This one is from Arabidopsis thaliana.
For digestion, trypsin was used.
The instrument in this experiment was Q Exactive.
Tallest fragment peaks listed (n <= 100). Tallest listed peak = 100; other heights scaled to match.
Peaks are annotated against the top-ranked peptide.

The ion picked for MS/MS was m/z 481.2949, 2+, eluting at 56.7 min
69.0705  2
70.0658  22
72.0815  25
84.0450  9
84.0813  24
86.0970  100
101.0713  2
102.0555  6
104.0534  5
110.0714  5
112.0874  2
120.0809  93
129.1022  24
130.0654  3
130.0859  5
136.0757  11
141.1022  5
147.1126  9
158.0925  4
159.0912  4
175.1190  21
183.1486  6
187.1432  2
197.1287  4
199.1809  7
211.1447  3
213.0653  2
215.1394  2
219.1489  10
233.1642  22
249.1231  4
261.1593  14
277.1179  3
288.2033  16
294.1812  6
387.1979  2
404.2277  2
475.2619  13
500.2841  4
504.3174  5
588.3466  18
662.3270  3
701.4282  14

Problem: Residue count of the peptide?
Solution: The peptide is 9 residues long.

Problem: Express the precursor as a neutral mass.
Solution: Taking the proton mass 1.00728 off the m/z and then multiplying by 2 gives 960.575 Da.

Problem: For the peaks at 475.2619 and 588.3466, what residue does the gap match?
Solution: Gap of 113.0847 observed, consistent with residue mass 113.0841 for leucine or isoleucine (L/I).

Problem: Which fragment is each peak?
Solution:
175.1190: y1 +R
404.2277: y4 +TGA
475.2619: y5 +A
588.3466: y6 +I
701.4282: y7 +I
261.1593: b2 +FL
158.0925: y1-17
387.1979: y4-17
233.1642: a2
86.0970: imm. L/I
112.0874: imm. R-17
120.0809: imm. F

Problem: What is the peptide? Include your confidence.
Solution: FLIIATGAR
Posterior probability: 99%

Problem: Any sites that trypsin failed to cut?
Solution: Zero.